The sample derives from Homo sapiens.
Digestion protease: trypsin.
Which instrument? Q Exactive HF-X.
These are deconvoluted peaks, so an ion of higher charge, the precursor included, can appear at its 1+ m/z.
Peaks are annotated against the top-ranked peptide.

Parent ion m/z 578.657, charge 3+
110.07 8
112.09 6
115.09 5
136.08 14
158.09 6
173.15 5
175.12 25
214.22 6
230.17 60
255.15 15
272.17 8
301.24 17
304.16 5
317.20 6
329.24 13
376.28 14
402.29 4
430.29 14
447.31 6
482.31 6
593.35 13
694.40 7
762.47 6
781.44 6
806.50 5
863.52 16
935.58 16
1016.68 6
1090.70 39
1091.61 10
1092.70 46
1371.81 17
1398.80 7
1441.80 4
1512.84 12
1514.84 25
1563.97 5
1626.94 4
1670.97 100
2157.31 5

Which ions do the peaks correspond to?
175.12 (y1+ +R), 272.17 (y2+ +P), 482.31 (y4+ +PL), 806.50 (y7+ +ARP), 317.20 (b1+ +[TMT6plex]-S), 430.29 (b2+ +L), 593.35 (b3+ +Y), 694.40 (b4+ +T), 781.44 (b5+ +S), 158.09 (y1-NH3+), 255.15 (y2-NH3+), 1091.61 (b8-CH4SO+), 1398.80 (b11-CH4SO+), 402.29 (a2+), 112.09 (immonium R-NH3), 136.08 (immonium Y), 230.17 (cleaved tag)

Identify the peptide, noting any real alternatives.
- [TMT6plex]-SLYTSM[Oxidation]ARPPLPR (confident)